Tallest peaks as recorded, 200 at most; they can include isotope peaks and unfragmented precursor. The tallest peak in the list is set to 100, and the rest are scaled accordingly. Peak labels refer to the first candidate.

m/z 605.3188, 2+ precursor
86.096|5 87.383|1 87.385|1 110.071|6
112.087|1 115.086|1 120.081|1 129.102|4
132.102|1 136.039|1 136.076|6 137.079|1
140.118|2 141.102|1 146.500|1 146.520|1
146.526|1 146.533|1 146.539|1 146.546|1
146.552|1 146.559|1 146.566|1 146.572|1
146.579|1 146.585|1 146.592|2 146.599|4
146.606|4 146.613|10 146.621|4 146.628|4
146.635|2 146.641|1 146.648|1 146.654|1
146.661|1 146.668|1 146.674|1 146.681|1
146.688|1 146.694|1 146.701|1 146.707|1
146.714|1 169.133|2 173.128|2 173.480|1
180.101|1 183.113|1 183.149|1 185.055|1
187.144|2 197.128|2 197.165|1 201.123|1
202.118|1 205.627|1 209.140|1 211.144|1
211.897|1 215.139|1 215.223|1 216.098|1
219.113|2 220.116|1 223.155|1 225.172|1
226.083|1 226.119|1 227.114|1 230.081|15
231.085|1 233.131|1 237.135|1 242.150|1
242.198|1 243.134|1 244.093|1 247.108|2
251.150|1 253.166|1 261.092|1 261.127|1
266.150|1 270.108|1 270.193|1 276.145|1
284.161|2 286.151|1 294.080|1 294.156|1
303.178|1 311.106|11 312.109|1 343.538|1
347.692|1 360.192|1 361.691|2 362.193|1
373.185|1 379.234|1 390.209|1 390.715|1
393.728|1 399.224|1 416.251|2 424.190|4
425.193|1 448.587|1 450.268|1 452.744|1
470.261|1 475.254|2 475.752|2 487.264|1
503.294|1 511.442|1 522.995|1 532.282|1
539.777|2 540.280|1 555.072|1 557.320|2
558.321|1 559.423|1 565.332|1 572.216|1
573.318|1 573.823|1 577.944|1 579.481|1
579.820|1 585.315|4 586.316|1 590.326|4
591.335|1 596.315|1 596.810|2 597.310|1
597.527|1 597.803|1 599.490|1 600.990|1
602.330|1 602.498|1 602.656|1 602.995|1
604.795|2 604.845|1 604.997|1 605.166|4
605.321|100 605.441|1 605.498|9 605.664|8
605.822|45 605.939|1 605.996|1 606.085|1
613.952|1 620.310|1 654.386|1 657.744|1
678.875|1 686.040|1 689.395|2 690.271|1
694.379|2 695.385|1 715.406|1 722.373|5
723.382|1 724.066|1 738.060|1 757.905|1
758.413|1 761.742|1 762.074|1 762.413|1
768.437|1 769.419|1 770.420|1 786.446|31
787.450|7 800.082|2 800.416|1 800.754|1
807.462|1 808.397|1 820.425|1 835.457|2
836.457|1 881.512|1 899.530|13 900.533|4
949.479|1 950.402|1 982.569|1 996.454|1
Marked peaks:
* 605.321 = precursor++
* 786.446 = y8
* 899.530 = y9
* 311.106 = b2
* 787.450 = y8 isotope
* 136.076 = immonium Y
* 86.096 = immonium L/I
* 424.190 = b3
* 590.326 = y6
* 900.533 = y9 isotope
* 689.395 = y7
* 596.810 = precursor-NH3++
* 247.108 = b2-CH4SO
* 284.161 = int PVS
* 360.192 = b3-CH4SO
* 312.109 = b2 isotope
* 393.728 = y8++
* 596.315 = precursor-H2O++
* 390.209 = y4
* 768.437 = y8-H2O
* 503.294 = y5
* 573.318 = precursor-CH4SO++
* 769.419 = y8-NH3
* 286.151 = y3-NH3
* 597.310 = precursor-NH3++ isotope
* 450.268 = y9++
* 532.282 = b9++
* 982.569 = y10-CH4SO
* 303.178 = y3
* 591.335 = y6 isotope
* 820.425 = b7
* 620.310 = b5
* 425.193 = b3 isotope
* 770.420 = y8-NH3 isotope
* 112.087 = immonium R-NH3
* 373.185 = y4-NH3
* 573.823 = precursor-CH4SO++ isotope
* 137.079 = immonium Y isotope
* 266.150 = int PVS-H2O
Proposed sequence: YM(ox)LPVSLSRGA, 0.99
Mods: oxidation on M2; Chemical formula: C53H88N14O16S; Calculated monoisotopic mass: 1208.6223 Da; Error: +0.6 ppm; Cleavages seen: 8 of 10; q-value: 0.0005

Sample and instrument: Sampled organism(s): Homo sapiens. Sample conditions: run type: fraction series; strain: SK-N-MC expressing HLA-A*02:01; material: cells; health: Ewing sarcoma; treatment: interferon gamma; dose: 100 IU/mL; time: 24 h; extract: HLA class I peptides (bb7.2 immunoprecipitation); fraction: 3. No protease digestion was performed before the peptides were measured. Data were collected with HCD fragmentation on Orbitrap Fusion.